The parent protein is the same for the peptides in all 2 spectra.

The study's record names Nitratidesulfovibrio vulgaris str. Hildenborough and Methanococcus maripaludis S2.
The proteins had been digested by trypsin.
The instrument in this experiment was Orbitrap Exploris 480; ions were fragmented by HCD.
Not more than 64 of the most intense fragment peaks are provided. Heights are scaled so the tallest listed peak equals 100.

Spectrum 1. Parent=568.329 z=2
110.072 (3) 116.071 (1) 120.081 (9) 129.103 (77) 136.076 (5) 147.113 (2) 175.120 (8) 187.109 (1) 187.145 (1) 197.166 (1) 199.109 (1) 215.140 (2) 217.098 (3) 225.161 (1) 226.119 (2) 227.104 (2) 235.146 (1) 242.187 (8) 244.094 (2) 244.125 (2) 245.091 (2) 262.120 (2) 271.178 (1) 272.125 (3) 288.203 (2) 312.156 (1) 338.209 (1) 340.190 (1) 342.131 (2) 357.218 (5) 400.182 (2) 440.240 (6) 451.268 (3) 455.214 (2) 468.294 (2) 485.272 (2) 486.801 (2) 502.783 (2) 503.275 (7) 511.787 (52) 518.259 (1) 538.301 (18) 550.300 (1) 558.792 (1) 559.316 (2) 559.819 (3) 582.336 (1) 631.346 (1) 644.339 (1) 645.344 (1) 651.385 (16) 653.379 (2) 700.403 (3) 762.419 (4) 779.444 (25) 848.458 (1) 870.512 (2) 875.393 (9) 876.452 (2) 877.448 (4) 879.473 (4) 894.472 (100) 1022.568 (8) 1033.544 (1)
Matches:
  IKDQLSYLR [firm, 99%]
Fragment annotation:
mz,ion
175.120,y1
288.203,y2
451.268,y3
538.301,y4
651.385,y5
779.444,y6
894.472,y7
1022.568,y8
511.787,y8²⁺
242.187,b2
357.218,b3
485.272,b4
848.458,b7
271.178,y2-NH3
762.419,y6-NH3
877.448,y7-NH3
502.783,y8-H2O²⁺
503.275,y8-NH3²⁺
225.161,b2-NH3
340.190,b3-NH3
559.819,p-NH3²⁺
244.094,int DQ
136.076,immonium Y

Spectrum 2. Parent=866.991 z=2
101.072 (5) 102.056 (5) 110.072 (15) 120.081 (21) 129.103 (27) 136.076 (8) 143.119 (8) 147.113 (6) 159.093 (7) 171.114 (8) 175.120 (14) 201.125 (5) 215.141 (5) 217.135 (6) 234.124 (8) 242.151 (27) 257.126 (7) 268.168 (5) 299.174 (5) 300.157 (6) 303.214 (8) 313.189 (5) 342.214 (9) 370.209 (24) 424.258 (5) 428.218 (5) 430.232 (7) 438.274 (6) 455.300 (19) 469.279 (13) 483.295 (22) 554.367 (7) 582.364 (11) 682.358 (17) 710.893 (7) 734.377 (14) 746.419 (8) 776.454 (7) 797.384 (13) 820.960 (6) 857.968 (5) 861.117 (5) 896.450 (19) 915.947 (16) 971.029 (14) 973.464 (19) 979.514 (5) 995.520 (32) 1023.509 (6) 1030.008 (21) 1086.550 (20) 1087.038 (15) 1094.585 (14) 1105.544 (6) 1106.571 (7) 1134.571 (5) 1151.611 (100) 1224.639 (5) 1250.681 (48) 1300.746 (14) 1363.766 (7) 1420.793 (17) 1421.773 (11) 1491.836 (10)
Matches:
  GAIAGLVGVVVDYTDRK [firm, 99%]
Fragment annotation:
mz,ion
147.113,y1
303.214,y2
682.358,y5
797.384,y6
896.450,y7
995.520,y8
1094.585,y9
1151.611,y10
1250.681,y11
1363.766,y12
1420.793,y13
710.893,y13²⁺
1491.836,y14
746.419,y14²⁺
242.151,b3
313.189,b4
370.209,b5
483.295,b6
582.364,b7
129.103,y1-H2O
1134.571,y10-NH3
101.072,a2
342.214,a5
455.300,a6
554.367,a7
143.119,int GL-CO
171.114,int GL
136.076,immonium Y

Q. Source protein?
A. histidine kinase (DVU_3022, Q726T4, Nitratidesulfovibrio vulgaris).

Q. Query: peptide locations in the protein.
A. IKDQLSYLR (385-393), GAIAGLVGVVVDYTDRK (488-504).

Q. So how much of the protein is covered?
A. Covered: 26 of 1139 residues = 2%.